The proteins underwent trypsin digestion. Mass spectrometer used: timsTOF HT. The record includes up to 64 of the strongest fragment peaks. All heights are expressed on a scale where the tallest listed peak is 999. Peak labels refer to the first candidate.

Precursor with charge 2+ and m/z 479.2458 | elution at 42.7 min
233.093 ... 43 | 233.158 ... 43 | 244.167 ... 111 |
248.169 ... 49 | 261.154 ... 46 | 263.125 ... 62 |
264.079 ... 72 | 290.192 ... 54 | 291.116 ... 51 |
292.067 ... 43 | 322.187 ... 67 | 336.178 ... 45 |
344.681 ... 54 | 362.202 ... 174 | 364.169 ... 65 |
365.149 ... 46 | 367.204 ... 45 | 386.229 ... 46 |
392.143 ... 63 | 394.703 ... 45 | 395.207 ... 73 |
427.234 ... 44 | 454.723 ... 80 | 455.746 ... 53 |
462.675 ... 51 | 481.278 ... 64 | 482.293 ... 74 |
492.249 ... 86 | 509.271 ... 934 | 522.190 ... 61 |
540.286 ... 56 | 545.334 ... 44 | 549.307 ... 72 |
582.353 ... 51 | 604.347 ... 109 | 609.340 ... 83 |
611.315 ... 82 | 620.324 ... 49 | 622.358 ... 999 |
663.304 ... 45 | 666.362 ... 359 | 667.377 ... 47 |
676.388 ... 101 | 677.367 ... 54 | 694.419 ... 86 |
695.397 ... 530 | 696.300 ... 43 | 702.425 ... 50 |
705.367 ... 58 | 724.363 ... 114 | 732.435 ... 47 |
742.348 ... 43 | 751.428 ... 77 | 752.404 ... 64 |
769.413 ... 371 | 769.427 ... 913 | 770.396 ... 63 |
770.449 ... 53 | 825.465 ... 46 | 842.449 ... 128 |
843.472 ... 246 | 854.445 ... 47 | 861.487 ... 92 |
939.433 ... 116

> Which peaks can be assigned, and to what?
362.20 = y3, 509.27 = y4, 622.36 = y5, 769.43 = y6, 492.25 = y4-17, 604.35 = y5-18, 751.43 = y6-18, 752.40 = y6-17

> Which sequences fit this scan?
GMFIFNTK, 0.98

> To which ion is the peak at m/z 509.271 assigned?
Ion y4 is the peak at m/z 509.271: the last 4 residues (FNTK), charge 1+.